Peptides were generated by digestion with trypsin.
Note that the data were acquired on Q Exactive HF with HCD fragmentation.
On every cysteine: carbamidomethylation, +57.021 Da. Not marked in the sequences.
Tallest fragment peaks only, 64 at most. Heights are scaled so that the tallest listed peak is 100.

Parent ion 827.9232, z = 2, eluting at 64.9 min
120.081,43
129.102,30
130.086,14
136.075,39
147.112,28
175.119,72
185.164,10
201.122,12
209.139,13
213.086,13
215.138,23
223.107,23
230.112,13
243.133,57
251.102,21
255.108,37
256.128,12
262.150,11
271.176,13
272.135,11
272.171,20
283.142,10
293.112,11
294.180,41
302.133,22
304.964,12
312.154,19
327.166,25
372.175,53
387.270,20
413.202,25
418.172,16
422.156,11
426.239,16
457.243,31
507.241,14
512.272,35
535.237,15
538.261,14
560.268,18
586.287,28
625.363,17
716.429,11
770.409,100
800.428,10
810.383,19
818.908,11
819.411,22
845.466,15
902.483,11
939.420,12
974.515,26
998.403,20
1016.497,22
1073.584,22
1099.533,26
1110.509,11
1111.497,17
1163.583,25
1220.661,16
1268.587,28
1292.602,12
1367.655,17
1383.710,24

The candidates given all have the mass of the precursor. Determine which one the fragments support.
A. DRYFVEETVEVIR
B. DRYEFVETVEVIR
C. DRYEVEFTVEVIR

Choose A, DRYFVEETVEVIR. Tally of matched b and y ions: 14 for A, 12 for B and 10 for C.

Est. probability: 99%
Marked peaks: 120.081: immonium F, 136.075: immonium Y, 175.119: y1, 255.108: b2-17, 271.176: y2-17, 272.135: b2, 387.270: y3, 418.172: b3-17, 716.429: y6, 770.409: y12^2+, 810.383: b6, 818.908: prec-18^2+, 819.411: prec-17^2+, 845.466: y7, 939.420: b7, 974.515: y8, 1073.584: y9, 1220.661: y10, 1268.587: b10, 1367.655: b11, 1383.710: y11